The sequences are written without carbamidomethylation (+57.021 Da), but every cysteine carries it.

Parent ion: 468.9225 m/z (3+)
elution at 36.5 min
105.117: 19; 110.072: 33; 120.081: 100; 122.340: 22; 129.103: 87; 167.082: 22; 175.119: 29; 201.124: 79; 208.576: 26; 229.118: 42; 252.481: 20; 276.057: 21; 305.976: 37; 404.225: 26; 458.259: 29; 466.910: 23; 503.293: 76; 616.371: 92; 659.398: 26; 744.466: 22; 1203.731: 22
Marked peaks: 175.119 y1, 201.124 a2, 229.118 b2, 404.225 y3, 503.293 y4, 616.371 y5, 744.466 y6
Peptide matches:
* VEIDGM(+15.99)KLVQTR	near certain, 99%
PTMs: oxidation on M6
Monoisotopic mass: 1403.7443 Da
Backbone bonds with an ion: 6 of 11
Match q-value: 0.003
Measured neutral mass: 1403.746 Da
Specificity: one end was not made by the enzyme
Stretches of unproven order: V1-E2, I3-M6, Q10-T11

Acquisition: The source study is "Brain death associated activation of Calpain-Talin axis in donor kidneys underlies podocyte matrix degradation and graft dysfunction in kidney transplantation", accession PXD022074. The analysed material came from Homo sapiens. Sample conditions: run type: fraction series; material: kidney cortex biopsy, pooled; fraction: gel slice 21. Proteolysis: trypsin. Spectra from Q Exactive HF.